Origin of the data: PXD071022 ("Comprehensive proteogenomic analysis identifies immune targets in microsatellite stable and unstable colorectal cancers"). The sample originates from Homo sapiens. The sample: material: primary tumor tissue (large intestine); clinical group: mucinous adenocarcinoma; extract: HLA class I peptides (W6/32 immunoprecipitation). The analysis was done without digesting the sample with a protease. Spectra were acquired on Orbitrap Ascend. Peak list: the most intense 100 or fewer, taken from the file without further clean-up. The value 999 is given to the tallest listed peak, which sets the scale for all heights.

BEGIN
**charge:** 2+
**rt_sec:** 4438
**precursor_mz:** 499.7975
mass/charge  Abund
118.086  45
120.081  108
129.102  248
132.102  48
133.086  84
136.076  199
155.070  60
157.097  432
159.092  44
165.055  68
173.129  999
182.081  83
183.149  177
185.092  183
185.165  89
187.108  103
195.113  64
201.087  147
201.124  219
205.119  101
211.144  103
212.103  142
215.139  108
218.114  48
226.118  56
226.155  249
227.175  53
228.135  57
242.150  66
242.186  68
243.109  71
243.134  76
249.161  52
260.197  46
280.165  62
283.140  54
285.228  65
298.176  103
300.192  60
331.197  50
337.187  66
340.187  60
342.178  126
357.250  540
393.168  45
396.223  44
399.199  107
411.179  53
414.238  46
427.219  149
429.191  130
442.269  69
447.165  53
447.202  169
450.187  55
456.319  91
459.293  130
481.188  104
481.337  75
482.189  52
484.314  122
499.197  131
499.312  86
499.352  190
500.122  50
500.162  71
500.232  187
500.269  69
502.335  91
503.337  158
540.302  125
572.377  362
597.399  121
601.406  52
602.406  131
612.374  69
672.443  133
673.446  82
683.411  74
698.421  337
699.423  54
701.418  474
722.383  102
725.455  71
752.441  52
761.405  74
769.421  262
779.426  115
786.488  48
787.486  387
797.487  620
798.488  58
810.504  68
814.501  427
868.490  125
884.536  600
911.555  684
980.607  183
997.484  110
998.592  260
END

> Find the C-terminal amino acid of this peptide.
That is alanine (A).

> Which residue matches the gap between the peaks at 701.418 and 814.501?
Taking the difference yields 113.083, in agreement with leucine or isoleucine (L/I), residue mass 113.084.

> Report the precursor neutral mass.
997.580 Da, which is the difference m/z − 1.00728 multiplied by 2.

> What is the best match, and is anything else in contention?
SPLELKIQA
Conf.: 0.99

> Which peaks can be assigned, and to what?
y2 at 218.114; y3 at 331.197; y4 at 459.293; y5 at 572.377; y6 at 701.418; y7 at 814.501; y8 at 911.555; b2 at 185.092; b3 at 298.176; b4 at 427.219; b5 at 540.302; y2-NH3 at 201.087; y4-NH3 at 442.269; y6-H2O at 683.411; b3-H2O at 280.165; a2 at 157.097; precursor at 998.592; int(PLE) at 340.187; int(LELK) at 484.314
Likely co-fragmented peptide: LPNAVITRI, charge 2, m/z 498.81; its peaks: y1 at 132.102; b2 at 211.144; b4 at 396.223; y4 at 502.335; y5 at 601.406; y6 at 672.443; y7 at 786.488